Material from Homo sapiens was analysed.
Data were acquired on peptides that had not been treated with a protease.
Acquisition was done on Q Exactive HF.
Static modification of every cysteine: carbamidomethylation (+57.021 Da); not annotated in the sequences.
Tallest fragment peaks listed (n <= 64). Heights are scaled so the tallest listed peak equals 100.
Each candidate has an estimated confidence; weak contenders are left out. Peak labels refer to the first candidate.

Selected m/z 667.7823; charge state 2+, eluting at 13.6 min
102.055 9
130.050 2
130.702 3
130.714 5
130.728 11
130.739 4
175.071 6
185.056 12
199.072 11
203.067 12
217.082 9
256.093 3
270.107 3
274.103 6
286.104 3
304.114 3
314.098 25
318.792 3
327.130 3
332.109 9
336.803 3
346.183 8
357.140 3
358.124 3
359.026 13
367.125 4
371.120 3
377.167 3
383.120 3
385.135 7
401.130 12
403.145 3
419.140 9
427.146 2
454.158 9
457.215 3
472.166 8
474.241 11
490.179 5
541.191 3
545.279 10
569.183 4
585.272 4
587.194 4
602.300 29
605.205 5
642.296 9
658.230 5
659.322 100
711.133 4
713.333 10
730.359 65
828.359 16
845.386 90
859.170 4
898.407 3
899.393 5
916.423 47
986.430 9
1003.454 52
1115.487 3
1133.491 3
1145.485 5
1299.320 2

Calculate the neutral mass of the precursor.
Subtract 1.00728 from the m/z and multiply the result by 2: 1333.550 Da.

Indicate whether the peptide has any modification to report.
Modifications to report: none.

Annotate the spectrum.
346.183 = y3, 474.241 = y4, 545.279 = y5, 602.300 = y6, 659.322 = y7, 730.359 = y8, 845.386 = y9, 916.423 = y10, 1003.454 = y11, 203.067 = b2, 332.109 = b3, 419.140 = b4, 490.179 = b5, 605.205 = b6, 1145.485 = b12, 457.215 = y4-NH3, 585.272 = y6-NH3, 642.296 = y7-NH3, 713.333 = y8-NH3, 828.359 = y9-NH3, 898.407 = y10-H2O, 899.393 = y10-NH3, 986.430 = y11-NH3, 185.056 = b2-H2O, 314.098 = b3-H2O, 401.130 = b4-H2O, 472.166 = b5-H2O, 587.194 = b6-H2O, 658.230 = b7-H2O, 175.071 = a2, 304.114 = a3, 199.072 = internal SE-H2O, 217.082 = internal SE, 256.093 = internal SAD-H2O, 274.103 = internal SAD, 403.145 = internal ESAD, 102.055 = imm(E)

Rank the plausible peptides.
#1 DSESADAGGAQRGN - 99%